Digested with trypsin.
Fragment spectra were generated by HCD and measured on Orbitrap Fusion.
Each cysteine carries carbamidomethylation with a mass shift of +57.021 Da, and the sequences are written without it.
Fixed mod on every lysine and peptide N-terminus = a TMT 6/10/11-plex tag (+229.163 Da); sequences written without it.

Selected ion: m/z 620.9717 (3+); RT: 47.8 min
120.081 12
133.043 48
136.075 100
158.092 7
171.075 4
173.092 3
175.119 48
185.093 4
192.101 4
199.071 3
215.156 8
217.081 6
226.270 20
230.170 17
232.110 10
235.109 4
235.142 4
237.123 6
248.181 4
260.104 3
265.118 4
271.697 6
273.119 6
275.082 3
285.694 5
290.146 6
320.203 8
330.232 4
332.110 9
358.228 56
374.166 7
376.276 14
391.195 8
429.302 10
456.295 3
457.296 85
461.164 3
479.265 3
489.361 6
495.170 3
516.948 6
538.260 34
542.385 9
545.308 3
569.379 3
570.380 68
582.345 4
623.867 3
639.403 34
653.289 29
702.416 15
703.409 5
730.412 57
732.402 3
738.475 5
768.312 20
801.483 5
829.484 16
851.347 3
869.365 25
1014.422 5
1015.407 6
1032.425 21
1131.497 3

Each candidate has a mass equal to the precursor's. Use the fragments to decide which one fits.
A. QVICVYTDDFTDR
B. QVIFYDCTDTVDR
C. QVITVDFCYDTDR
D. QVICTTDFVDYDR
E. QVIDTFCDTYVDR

Final answer: A, QVICVYTDDFTDR. Compare the matched b and y ions: 14 for A, 5 for B, 6 for C, 7 for D and 5 for E.

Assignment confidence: very high, 99%
Peaks accounted for: imm(Y) = 136.075, b2 = 457.296, b3 = 570.380, b4 = 730.412, b1 = 358.228, y1 = 175.119, imm(C(cam)) = 133.043, y4 = 538.260, y5 = 653.289, y7 = 869.365, y8 = 1032.425, y6 = 768.312, cleaved tag = 230.170, b5 = 829.484, a4 = 702.416, imm(F) = 120.081, a2 = 429.302, int(CV-CO) = 232.110, a3 = 542.385, int(TDD) = 332.110, y3 = 391.195, y1-NH3 = 158.092, y3-NH3 = 374.166, y2-NH3 = 273.119, y2 = 290.146, int(TD) = 217.081, y8-NH3 = 1015.407, int(YT-CO) = 237.123, a5 = 801.483, y8-H2O = 1014.422, int(YT) = 265.118, a1 = 330.232, int(CV) = 260.104, y7-H2O = 851.347, int(YTDD) = 495.170, int(TD-H2O) = 199.071, y9 = 1131.497